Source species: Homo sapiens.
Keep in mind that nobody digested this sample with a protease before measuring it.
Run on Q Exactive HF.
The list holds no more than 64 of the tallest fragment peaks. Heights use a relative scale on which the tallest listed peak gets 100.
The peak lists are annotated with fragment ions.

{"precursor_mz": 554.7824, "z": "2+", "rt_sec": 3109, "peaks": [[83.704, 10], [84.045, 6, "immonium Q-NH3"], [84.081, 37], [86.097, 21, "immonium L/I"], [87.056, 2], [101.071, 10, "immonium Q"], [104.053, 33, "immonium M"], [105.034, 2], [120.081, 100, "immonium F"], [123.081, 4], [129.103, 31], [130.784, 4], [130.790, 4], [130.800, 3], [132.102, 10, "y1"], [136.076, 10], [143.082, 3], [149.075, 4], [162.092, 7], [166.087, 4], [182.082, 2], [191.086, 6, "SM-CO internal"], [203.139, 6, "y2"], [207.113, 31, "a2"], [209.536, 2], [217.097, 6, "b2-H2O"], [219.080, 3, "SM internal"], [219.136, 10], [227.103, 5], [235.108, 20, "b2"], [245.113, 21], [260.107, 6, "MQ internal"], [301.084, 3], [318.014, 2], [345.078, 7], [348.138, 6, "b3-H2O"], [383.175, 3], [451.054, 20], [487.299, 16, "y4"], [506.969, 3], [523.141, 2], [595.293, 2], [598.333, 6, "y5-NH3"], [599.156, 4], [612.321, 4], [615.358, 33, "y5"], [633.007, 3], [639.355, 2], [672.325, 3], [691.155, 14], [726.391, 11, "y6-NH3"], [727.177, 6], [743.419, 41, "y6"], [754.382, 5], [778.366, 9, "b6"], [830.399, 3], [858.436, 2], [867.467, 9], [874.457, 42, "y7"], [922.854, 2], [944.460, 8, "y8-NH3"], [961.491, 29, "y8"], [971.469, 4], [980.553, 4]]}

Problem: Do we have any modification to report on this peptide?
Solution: No.

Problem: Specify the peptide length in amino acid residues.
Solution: It contains 9 residues.

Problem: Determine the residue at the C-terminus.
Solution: Leucine or isoleucine, i.e. L/I.

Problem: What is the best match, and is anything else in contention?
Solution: FSMQQRQAL (confident)